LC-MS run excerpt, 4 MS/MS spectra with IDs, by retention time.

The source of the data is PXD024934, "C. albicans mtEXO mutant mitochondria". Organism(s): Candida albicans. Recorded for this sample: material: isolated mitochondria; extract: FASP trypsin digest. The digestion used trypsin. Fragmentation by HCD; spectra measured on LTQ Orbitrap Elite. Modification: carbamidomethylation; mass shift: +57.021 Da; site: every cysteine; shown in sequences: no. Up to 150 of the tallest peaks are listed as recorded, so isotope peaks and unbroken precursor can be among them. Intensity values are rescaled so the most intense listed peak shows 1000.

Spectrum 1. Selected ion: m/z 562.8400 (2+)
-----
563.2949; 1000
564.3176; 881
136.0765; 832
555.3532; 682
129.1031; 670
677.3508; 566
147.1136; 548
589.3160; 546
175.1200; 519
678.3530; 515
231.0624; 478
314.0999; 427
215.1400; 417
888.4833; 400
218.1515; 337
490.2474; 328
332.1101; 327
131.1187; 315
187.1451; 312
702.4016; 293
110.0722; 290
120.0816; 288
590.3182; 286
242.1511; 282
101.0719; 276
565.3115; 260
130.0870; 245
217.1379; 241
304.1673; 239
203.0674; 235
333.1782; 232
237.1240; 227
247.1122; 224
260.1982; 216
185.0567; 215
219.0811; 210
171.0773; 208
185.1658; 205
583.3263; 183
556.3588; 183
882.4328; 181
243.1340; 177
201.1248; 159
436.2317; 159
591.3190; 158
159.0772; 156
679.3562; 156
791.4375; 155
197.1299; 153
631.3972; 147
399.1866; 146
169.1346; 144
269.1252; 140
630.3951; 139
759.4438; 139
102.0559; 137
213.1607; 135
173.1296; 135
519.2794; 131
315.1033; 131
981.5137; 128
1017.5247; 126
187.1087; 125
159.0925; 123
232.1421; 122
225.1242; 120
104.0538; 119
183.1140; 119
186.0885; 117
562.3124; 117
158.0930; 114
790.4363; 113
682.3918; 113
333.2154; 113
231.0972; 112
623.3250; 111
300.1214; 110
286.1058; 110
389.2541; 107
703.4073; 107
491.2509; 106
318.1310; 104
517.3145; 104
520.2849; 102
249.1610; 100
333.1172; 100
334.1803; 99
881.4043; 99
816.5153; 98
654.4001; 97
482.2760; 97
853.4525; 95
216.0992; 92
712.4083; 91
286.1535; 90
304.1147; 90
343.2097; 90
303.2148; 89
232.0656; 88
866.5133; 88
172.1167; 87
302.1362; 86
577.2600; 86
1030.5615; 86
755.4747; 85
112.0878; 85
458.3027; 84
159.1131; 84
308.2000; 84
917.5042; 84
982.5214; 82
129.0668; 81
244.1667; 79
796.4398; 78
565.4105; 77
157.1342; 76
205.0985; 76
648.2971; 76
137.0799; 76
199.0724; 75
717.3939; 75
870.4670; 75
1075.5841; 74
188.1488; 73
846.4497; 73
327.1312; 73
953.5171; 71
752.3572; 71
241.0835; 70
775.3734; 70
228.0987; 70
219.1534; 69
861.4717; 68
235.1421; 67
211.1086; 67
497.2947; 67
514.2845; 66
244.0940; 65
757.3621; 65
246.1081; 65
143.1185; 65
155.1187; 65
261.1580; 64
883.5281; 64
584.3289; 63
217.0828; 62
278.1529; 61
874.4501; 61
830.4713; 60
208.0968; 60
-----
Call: LQQSLPPTLK
P(correct): 0.90
Bonds covered: 6 of 9
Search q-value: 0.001
Assignments:
* 555.3532 = y5
* 129.1031 = y1-H2O
* 147.1136 = y1
* 242.1511 = b2
* 101.0719 = imm(Q)
* 130.0870 = y1-NH3
* 260.1982 = y2
* 556.3588 = y5 iso1
* 225.1242 = b2-NH3
* 755.4747 = y7
* 458.3027 = y4
* 497.2947 = y9-H2O²⁺
* 883.5281 = y8
Likely also present: DDTISASVDAK/2 at m/z 561.27, with y2 218.1515, b2 231.0624, b3 332.1101, y3 333.1782, y5 519.2794, y6 590.3182, y7 677.3508, y8 790.4363

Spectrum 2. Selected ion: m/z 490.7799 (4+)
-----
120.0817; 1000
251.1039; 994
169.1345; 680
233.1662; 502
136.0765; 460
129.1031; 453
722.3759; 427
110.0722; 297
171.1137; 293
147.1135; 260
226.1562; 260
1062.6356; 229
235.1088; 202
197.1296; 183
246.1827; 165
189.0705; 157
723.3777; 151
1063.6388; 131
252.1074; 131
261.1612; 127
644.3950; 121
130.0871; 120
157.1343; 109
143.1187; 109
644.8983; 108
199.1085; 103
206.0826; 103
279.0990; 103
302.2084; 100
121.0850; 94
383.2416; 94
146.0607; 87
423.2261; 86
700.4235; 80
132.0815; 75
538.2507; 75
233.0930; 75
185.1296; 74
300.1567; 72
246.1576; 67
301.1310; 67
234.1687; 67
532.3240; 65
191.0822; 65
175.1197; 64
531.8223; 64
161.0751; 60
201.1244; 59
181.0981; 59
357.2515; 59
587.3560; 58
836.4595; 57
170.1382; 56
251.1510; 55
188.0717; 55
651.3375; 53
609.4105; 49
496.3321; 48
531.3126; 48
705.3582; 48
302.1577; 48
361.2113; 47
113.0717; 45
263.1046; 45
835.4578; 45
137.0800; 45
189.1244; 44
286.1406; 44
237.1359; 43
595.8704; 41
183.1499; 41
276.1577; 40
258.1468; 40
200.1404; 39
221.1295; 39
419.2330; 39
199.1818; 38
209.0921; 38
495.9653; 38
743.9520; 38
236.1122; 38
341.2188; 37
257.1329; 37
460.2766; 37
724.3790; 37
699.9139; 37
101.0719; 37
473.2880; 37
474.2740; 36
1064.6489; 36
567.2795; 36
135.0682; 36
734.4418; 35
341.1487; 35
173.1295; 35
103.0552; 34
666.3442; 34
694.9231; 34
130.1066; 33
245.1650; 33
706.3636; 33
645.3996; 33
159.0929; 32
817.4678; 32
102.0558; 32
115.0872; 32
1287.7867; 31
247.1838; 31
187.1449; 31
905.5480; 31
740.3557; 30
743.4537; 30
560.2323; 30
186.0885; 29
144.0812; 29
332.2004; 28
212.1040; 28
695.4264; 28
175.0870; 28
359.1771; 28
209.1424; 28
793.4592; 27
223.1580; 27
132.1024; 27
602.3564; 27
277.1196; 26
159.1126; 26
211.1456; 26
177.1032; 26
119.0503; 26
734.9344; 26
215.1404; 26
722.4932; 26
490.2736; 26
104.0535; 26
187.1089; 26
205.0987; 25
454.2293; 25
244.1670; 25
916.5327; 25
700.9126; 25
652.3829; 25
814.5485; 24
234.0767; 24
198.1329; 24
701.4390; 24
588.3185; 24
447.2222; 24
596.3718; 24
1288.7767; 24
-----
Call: DYPVPTPKPNELLIHVK
P(correct): 0.99
Bonds covered: 12 of 16
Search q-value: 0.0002
Assignments:
* 251.1039 = a2
* 136.0765 = imm(Y)
* 129.1031 = y1-H2O
* 110.0722 = imm(H)
* 147.1135 = y1
* 1062.6356 = y9
* 246.1827 = y2
* 1063.6388 = y9 iso1
* 252.1074 = a2 iso1
* 644.3950 = y11²⁺
* 130.0871 = y1-NH3
* 644.8983 = y11²⁺ iso1
* 279.0990 = b2
* 383.2416 = y3
* 532.3240 = y9²⁺ iso1
* 531.8223 = y9²⁺
* 587.3560 = y10-NH3²⁺
* 609.4105 = y5
* 496.3321 = y4
* 137.0800 = imm(Y) iso1
* 595.8704 = y10²⁺
* 495.9653 = y13³⁺
* 743.9520 = y13²⁺ iso1
* 1064.6489 = y9 iso2
* 734.4418 = y13-H2O²⁺
* 341.1487 = int(PNE)
* 694.9231 = y12²⁺
* 130.1066 = y1-H2O iso1
* 645.3996 = y11²⁺ iso2
* 102.0558 = imm(E)
* 1287.7867 = y11
* 247.1838 = y2 iso1
* 743.4537 = y13²⁺
* 695.4264 = y12²⁺ iso1
* 734.9344 = y13-NH3²⁺
* 722.4932 = y6
* 454.2293 = int(PNEL)
* 596.3718 = y10²⁺ iso1
Likely also present: DFYHLSTAAVDVK/3 at m/z 489.25, with b2 263.1046, y3 361.2113, y4 460.2766, y5 531.3126, y6 602.3564

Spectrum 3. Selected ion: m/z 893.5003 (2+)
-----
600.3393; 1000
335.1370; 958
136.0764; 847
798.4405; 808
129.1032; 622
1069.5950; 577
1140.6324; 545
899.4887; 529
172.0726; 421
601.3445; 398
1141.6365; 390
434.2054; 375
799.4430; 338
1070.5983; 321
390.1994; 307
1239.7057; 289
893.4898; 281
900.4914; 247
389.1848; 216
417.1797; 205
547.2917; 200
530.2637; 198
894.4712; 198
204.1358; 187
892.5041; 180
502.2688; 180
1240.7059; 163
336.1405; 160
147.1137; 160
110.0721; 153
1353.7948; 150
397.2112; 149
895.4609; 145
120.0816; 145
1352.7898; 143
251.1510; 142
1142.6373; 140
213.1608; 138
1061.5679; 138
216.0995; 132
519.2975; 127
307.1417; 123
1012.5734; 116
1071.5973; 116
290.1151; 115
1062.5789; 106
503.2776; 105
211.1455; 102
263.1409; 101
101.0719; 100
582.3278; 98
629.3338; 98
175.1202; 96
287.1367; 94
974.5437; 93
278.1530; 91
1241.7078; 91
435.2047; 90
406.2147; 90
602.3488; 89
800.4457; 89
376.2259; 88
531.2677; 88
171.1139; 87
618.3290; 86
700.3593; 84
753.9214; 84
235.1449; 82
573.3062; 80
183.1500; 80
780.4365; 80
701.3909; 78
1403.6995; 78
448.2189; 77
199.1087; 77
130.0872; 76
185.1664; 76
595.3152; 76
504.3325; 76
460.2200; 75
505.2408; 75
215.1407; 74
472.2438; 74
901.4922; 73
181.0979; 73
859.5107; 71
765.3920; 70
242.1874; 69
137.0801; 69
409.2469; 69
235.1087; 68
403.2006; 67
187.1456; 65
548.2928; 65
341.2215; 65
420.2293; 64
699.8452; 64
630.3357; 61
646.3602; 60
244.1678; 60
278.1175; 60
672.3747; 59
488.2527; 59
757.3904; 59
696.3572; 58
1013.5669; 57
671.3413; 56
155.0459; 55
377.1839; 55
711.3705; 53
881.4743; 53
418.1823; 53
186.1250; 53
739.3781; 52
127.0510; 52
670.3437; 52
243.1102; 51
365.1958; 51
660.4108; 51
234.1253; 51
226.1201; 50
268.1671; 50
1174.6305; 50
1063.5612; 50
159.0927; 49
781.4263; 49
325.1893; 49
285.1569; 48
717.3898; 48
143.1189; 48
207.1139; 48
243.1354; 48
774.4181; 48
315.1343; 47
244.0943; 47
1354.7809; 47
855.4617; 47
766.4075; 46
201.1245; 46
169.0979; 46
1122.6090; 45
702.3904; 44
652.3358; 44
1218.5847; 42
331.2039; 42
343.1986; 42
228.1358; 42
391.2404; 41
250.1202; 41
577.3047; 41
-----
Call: GNYVLVAGITPTPLGEGK
P(correct): 0.90
Bonds covered: 14 of 17
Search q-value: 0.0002
Assignments:
* 600.3393 = y6
* 335.1370 = b3
* 136.0764 = imm(Y)
* 798.4405 = y8
* 129.1032 = y1-H2O
* 1069.5950 = y11
* 1140.6324 = y12
* 899.4887 = y9
* 172.0726 = b2
* 601.3445 = y6 iso1
* 1141.6365 = y12 iso1
* 434.2054 = b4
* 799.4430 = y8 iso1
* 1070.5983 = y11 iso1
* 390.1994 = y4
* 1239.7057 = y13
* 900.4914 = y9 iso1
* 417.1797 = b4-NH3
* 547.2917 = b5
* 530.2637 = b5-NH3
* 204.1358 = y2
* 1240.7059 = y13 iso1
* 336.1405 = b3 iso1
* 147.1137 = y1
* 1353.7948 = y14 iso1
* 397.2112 = int(TPTP)
* 1352.7898 = y14
* 1142.6373 = y12 iso2
* 213.1608 = int(VL)
* 519.2975 = a5
* 307.1417 = a3
* 1012.5734 = y10
* 1071.5973 = y11 iso2
* 211.1455 = int(PL)
* 263.1409 = int(YV)
* 582.3278 = y6-H2O
* 629.3338 = b6-NH3
* 1241.7078 = y13 iso2
* 435.2047 = b4 iso1
* 602.3488 = y6 iso2
* 800.4457 = y8 iso2
* 376.2259 = int(YVL)
* 531.2677 = b5-NH3 iso1
* 171.1139 = int(VA)
* 235.1449 = int(YV-CO)
* 183.1500 = int(PL-CO)
* 780.4365 = y8-H2O
* 701.3909 = y7
* 199.1087 = int(TP)
* 130.0872 = y1-NH3
* 185.1664 = int(VL-CO)
* 595.3152 = int(PTPLGE)
* 215.1407 = int(IT)
* 901.4922 = y9 iso2
* 181.0979 = int(TP-H2O)
* 137.0801 = imm(Y) iso1
* 409.2469 = int(PTPL)
* 187.1456 = int(IT-CO)
* 548.2928 = b5 iso1
* 341.2215 = int(LVAG)
* 630.3357 = b6-NH3 iso1
* 646.3602 = b6
* 278.1175 = int(NY)
* 757.3904 = b8-NH3
* 155.0459 = b2-NH3
* 377.1839 = int(NYV)
* 881.4743 = y9-H2O
* 418.1823 = b4-NH3 iso1
* 186.1250 = y2-H2O
* 268.1671 = int(PLG)
* 143.1189 = int(VA-CO)
* 774.4181 = b8
* 244.0943 = int(GEG)
* 702.3904 = y7 iso1
* 343.1986 = int(AGIT)
* 228.1358 = int(VAG)
* 250.1202 = int(NY-CO)
Likely also present: LKPAFGGTTTAGNASQISDGAAGVLLMK/3 at m/z 892.81, with b2 242.1874, y2 278.1530, y3 391.2404, y6 660.4108, y9 859.5107, y10 974.5437, y11 1061.5679

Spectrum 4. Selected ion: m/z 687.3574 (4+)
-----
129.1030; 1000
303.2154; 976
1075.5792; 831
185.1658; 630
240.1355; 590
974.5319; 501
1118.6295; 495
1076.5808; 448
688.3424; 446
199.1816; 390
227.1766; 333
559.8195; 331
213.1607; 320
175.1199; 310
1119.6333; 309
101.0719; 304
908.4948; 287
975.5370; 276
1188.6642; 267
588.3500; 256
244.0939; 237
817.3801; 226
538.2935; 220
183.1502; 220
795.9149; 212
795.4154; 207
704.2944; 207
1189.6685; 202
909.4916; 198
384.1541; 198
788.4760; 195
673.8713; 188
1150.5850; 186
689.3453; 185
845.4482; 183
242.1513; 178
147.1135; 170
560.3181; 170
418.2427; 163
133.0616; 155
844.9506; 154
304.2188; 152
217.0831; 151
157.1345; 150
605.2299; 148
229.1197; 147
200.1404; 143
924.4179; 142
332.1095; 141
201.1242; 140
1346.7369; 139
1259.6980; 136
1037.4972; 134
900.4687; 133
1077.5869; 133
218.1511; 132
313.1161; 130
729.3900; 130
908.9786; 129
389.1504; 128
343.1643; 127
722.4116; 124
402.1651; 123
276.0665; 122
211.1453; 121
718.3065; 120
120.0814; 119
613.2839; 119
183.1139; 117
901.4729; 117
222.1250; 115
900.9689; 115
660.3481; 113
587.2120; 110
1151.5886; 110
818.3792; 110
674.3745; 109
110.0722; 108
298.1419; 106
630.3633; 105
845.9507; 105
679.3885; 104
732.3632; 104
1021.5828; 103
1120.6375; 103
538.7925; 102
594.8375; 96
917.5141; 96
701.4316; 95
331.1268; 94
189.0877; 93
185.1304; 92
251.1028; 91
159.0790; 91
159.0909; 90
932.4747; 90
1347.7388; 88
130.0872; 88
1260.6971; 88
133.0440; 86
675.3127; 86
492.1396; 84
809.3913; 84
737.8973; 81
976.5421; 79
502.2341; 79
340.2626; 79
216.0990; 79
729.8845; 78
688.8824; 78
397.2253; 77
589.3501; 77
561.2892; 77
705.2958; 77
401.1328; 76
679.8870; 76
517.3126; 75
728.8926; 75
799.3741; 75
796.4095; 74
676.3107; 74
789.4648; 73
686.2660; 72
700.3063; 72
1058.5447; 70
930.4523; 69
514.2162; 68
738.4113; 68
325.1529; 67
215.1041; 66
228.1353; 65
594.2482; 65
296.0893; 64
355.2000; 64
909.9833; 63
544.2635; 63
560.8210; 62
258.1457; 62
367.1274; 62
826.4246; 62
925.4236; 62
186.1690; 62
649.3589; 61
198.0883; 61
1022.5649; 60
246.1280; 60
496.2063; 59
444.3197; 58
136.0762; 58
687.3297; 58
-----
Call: IVSEDCLLQVDQSAITGESLAVDKR
P(correct): 0.99
Bonds covered: 20 of 24
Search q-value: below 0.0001
Assignments:
* 303.2154 = y2
* 1075.5792 = y10
* 185.1658 = a2
* 974.5319 = y9
* 1076.5808 = y10 iso1
* 199.1816 = int(LL-CO)
* 227.1766 = int(LL)
* 213.1607 = b2
* 175.1199 = y1
* 101.0719 = imm(Q)
* 975.5370 = y9 iso1
* 1188.6642 = y11
* 588.3500 = y5
* 244.0939 = int(DQ)
* 817.3801 = b7
* 538.2935 = y10²⁺
* 795.9149 = y15²⁺ iso1
* 795.4154 = y15²⁺
* 704.2944 = b6
* 1189.6685 = y11 iso1
* 673.8713 = y13²⁺
* 1150.5850 = y21-H2O²⁺
* 845.4482 = y16²⁺ iso1
* 242.1513 = int(LQ)
* 418.2427 = y3
* 844.9506 = y16²⁺
* 304.2188 = y2 iso1
* 217.0831 = int(SE)
* 157.1345 = int(AI-CO)
* 200.1404 = int(QV-CO)
* 332.1095 = int(SED)
* 201.1242 = int(SL)
* 1346.7369 = y13
* 1259.6980 = y12
* 1077.5869 = y10 iso2
* 313.1161 = int(DQS-H2O)
* 729.3900 = y14-NH3²⁺
* 908.9786 = y17²⁺
* 389.1504 = int(DCL)
* 343.1643 = int(QVD)
* 402.1651 = int(DQSA)
* 276.0665 = int(DC)
* 183.1139 = int(SL-H2O)
* 818.3792 = b7 iso1
* 674.3745 = y13²⁺ iso1
* 845.9507 = y16²⁺ iso2
* 538.7925 = y10²⁺ iso1
* 594.8375 = y11²⁺
* 917.5141 = y8
* 701.4316 = y6
* 331.1268 = int(DQS)
* 189.0877 = int(SE-CO)
* 185.1304 = int(AI)
* 159.0790 = int(SA)
* 1347.7388 = y13 iso1
* 1260.6971 = y12 iso1
* 133.0440 = imm(C(cam))
* 492.1396 = int(SEDC)
* 737.8973 = y14²⁺
* 976.5421 = y9 iso2
* 502.2341 = int(DCLL)
* 216.0990 = int(QS)
* 589.3501 = y5 iso1
* 705.2958 = b6 iso1
* 517.3126 = y4
* 728.8926 = y14-H2O²⁺
* 799.3741 = b7-H2O
* 796.4095 = y15²⁺ iso2
* 1058.5447 = y10-NH3
* 215.1041 = int(VD)
* 228.1353 = int(QV)
* 544.2635 = b5
* 186.1690 = a2 iso1
* 198.0883 = int(QS-H2O)